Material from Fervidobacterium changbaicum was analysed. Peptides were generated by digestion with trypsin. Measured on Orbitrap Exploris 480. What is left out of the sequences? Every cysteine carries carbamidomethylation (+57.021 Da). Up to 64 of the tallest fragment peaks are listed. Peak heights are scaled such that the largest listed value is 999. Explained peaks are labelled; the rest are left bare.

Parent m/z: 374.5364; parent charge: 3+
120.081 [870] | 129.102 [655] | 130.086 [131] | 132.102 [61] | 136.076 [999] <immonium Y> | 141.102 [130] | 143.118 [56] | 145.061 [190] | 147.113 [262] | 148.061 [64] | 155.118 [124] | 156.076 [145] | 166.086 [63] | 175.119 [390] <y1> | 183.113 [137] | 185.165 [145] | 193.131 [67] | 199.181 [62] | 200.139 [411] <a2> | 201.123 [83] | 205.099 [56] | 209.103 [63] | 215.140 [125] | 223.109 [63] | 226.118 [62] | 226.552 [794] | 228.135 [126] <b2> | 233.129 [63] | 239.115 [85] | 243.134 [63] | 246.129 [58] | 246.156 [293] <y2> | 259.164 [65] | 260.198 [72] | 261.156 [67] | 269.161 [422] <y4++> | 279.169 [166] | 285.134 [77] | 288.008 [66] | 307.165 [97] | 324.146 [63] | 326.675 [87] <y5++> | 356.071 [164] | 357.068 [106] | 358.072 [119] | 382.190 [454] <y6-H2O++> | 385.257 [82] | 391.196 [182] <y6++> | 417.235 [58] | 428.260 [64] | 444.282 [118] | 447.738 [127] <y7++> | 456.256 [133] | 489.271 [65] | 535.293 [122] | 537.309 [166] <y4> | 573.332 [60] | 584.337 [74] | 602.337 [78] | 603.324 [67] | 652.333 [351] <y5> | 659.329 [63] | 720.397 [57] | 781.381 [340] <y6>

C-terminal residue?
That is arginine (R).

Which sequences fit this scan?
NLIEDYKAR (99%)

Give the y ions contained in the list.
y1, y2, y4, y5, y6 and y7.

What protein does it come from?
Rrf2 family transcriptional regulator (CBS1_07860, A0ABX5QV47), residues 126 to 134.